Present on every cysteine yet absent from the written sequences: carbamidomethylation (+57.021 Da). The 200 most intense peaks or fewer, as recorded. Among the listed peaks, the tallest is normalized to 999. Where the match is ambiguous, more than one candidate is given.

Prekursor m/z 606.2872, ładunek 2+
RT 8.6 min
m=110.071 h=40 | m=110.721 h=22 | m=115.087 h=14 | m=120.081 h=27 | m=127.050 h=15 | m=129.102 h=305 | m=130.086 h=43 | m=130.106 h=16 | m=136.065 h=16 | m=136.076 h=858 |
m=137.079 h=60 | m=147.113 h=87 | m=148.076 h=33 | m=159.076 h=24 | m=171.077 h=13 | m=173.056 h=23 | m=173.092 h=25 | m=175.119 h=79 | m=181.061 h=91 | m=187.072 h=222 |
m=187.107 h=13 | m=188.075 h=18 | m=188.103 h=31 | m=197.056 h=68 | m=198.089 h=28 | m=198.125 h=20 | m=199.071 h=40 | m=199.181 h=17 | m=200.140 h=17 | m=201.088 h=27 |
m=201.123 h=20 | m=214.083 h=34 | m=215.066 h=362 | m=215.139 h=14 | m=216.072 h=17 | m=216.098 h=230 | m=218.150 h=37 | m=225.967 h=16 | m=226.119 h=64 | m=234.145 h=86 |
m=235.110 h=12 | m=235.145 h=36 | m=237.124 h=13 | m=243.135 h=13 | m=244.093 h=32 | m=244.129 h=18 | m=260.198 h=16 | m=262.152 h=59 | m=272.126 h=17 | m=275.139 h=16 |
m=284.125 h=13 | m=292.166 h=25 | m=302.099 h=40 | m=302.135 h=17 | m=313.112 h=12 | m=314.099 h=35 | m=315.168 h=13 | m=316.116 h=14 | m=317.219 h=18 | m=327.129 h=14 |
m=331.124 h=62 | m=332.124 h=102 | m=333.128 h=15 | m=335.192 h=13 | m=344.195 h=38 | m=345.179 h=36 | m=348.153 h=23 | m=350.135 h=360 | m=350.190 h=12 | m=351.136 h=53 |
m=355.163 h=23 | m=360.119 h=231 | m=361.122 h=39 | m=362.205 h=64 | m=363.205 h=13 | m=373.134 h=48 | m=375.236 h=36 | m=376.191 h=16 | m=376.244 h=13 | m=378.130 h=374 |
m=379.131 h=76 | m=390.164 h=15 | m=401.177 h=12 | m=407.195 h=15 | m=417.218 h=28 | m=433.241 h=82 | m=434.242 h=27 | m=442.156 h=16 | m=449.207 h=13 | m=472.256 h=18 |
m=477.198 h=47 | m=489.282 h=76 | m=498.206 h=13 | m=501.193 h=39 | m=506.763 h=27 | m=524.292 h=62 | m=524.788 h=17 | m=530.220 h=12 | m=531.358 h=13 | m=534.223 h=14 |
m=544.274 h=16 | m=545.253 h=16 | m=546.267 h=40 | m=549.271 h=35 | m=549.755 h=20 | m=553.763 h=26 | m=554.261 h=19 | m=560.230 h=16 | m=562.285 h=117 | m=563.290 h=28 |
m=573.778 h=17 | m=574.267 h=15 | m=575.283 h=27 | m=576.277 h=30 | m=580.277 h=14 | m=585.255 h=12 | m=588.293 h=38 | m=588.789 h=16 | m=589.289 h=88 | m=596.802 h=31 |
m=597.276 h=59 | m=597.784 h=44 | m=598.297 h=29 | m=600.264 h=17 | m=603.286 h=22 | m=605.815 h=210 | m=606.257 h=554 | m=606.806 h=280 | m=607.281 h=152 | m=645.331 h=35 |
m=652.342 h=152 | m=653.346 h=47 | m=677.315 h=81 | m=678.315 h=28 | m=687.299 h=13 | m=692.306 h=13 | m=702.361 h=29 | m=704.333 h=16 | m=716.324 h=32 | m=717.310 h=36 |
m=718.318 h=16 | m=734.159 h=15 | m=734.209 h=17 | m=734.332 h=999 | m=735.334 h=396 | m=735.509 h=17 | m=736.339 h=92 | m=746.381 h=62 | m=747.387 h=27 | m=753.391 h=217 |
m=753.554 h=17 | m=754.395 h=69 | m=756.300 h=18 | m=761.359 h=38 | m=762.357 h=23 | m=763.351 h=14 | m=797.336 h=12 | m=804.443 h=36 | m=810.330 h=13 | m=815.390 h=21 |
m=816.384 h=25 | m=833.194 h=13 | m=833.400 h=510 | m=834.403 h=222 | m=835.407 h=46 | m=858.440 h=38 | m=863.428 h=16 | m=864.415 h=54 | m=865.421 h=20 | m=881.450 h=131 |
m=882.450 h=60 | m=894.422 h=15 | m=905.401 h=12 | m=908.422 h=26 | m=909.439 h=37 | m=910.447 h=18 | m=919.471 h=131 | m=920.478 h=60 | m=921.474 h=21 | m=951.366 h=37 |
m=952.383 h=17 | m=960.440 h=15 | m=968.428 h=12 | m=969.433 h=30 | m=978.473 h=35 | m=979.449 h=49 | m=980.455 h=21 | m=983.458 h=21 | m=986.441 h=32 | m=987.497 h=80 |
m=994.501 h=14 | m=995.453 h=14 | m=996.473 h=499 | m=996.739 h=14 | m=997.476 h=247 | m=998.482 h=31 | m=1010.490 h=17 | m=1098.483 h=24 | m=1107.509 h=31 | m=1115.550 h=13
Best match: SQDQTYNLSR
How sure: firm
Elemental formula: C49H78N16O20 | Precursor mass error: +1.7 ppm | Share of listed intensity explained: 26% | Backbone bonds with an ion: 8 of 9 | Precursor neutral mass: 1210.560 Da
Annotated peaks: 175.12 (y1) | 262.15 (y2) | 375.24 (y3) | 489.28 (y4) | 652.34 (y5) | 753.39 (y6) | 881.45 (y7) | 996.47 (y8) | 216.10 (b2) | 331.12 (b3) | 560.23 (b5) | 472.26 (y4-NH3) | 864.42 (y7-NH3) | 978.47 (y8-H2O) | 979.45 (y8-NH3) | 1107.51 (y9-NH3) | 553.76 (y9-H2O++) | 198.09 (b2-H2O) | 199.07 (b2-NH3) | 313.11 (b3-H2O) | 314.10 (b3-NH3) | 442.16 (b4-NH3) | 188.10 (a2) | 597.28 (p-H2O++) | 315.17 (internal NLS) | 136.08 (imm. Y) | 137.08 (imm. Y M+1) | 554.26 (y9-H2O++ M+1) | 653.35 (y5 M+1) | 754.40 (y6 M+1) | 865.42 (y7-NH3 M+1) | 882.45 (y7 M+1) | 980.46 (y8-NH3 M+1) | 997.48 (y8 M+1) | 998.48 (y8 M+2)
Further peaks fit a co-eluting peptide: EATYTVEGGQR, charge 2, m/z 605.79; its peaks: 201.09 (b2) | 302.14 (b3) | 417.22 (y4) | 546.27 (y5) | 645.33 (y6) | 746.38 (y7) | 909.44 (y8) | 1010.49 (y9)

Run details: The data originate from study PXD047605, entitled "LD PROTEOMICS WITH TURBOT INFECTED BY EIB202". Species: Scophthalmus maximus. Experimental condition: material: liver lipid droplets; time: 48 hours post-injection; treatment: PBS injection (control). For digestion, trypsin was used. Spectra were acquired by HCD fragmentation; the instrument was Q Exactive HF.